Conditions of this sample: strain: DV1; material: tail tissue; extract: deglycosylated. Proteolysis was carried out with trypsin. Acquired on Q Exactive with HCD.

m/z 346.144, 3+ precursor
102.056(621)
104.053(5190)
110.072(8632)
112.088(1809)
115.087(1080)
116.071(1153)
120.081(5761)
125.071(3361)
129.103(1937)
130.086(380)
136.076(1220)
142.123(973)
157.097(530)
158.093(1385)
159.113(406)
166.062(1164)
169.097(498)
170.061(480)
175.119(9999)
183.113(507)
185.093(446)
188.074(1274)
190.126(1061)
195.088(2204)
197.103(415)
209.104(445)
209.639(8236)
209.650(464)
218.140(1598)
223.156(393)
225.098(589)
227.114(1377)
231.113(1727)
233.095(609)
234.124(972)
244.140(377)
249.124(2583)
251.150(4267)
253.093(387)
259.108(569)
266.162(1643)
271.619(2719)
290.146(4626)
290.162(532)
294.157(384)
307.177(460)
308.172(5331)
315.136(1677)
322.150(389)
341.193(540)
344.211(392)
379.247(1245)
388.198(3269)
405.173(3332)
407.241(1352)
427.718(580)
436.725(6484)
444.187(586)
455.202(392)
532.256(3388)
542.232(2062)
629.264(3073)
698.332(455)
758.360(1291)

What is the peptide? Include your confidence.
MEFSHDDR - 0.99

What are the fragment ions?
102.056 -> E immonium; 104.053 -> M immonium; 110.072 -> H immonium; 112.088 -> R-NH3 immonium; 120.081 -> F immonium; 158.093 -> y1-NH3; 175.119 -> y1; 197.103 -> int(SH-CO); 225.098 -> int(SH); 233.095 -> a2; 253.093 -> int(HD); 271.619 -> y4 2+; 290.146 -> y2; 315.136 -> y5 2+; 405.173 -> y3; 444.187 -> y7-H2O 2+; 542.232 -> y4; 629.264 -> y5

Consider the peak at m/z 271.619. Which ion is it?
m/z 271.619 is y4 2+: the last 4 residues (HDDR), charge 2+.

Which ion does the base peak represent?
The signal at m/z 175.119 corresponds to y1, namely the last residue (R), charge 1+.

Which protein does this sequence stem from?
Reverse transcriptase domain-containing protein (A0A1I8I7C3), residues 885 to 892; it is shared, with other genes numbering 7.

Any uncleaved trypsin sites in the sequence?
No, none.